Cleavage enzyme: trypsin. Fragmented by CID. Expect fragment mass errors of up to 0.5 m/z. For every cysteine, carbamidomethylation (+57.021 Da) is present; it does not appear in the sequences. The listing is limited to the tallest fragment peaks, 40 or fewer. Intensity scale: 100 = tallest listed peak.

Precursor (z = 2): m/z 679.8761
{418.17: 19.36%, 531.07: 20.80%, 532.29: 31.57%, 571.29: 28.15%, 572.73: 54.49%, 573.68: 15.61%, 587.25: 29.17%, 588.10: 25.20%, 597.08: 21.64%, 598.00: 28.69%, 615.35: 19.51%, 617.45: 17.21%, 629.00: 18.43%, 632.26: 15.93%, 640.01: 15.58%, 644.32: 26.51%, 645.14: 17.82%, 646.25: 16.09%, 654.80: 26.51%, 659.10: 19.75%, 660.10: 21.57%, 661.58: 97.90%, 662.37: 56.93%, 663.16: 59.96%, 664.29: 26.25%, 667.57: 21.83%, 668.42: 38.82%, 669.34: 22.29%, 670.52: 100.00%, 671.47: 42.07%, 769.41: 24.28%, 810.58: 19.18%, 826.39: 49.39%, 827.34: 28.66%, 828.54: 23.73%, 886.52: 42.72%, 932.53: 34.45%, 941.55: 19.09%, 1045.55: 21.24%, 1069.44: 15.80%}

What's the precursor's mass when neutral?
Neutral mass: 1357.738 Da; formula: (m/z − 1.00728) × 2.

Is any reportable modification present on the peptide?
Nope.

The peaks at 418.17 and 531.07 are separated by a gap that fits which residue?
They sit 112.90 apart, and that matches leucine or isoleucine (L/I) (residue mass 113.08).

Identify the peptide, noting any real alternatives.
TIVLGCALLQDR
How sure: 0.99

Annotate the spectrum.
y3	418.17
y4	531.07
y10^2	572.73
y5 or b6	644.32
parent-H2O^2	670.52
b8-H2O	810.58
y8	932.53
b9	941.55
y9	1045.55
b10	1069.44

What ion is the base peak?
What appears at m/z 670.52 is parent-H2O^2, namely the whole peptide after loss of water.

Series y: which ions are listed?
y3, y4, y8, y9 and y10.

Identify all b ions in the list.
b9 and b10.